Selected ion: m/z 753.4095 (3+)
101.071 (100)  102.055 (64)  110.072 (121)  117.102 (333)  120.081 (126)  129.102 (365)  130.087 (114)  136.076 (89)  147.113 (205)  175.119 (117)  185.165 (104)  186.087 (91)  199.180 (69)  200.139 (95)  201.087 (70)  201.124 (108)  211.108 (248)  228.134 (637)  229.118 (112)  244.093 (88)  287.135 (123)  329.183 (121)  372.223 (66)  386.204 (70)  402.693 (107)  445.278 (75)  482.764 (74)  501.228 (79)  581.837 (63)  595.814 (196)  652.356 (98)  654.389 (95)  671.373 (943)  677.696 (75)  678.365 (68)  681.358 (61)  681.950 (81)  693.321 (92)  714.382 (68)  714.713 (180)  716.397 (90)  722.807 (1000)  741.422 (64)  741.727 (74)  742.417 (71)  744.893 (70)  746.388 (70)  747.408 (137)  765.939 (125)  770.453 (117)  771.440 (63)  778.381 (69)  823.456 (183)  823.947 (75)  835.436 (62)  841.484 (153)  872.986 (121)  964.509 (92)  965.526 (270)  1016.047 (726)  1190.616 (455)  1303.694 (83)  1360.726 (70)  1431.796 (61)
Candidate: VQTGQVDVKLPEGHVPEGAGLK
ID confidence: 99%
Other candidates: none
Chemical formula: C99H164N28O32 | Monoisotopic mass: 2257.2066 Da
Peak identities:
101.07 → immonium Q
102.06 → immonium E
110.07 → immonium H
129.10 → y1-H2O
130.09 → y1-NH3
147.11 → y1
186.09 → int(GQ)
200.14 → a2
211.11 → b2-NH3
228.13 → b2
287.14 → int(QTG)
329.18 → b3
386.20 → b4
445.28 → y5
482.76 → y10 2+
595.81 → y12 2+
652.36 → y13 2+
671.37 → y7
677.70 → y20 3+
716.40 → y14 2+
744.89 → b14 2+
747.41 → prec-H2O 3+
765.94 → y15 2+
823.46 → y16 2+
872.99 → y17 2+
965.53 → y19 2+
1016.05 → y20 2+
1190.62 → y12
1303.69 → y13
1431.80 → y14

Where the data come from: The sample derives from Homo sapiens. Conditions of this sample: material: cell line; strain: SKOV3IP1. The protease used was trypsin. The method of fragmentation was HCD.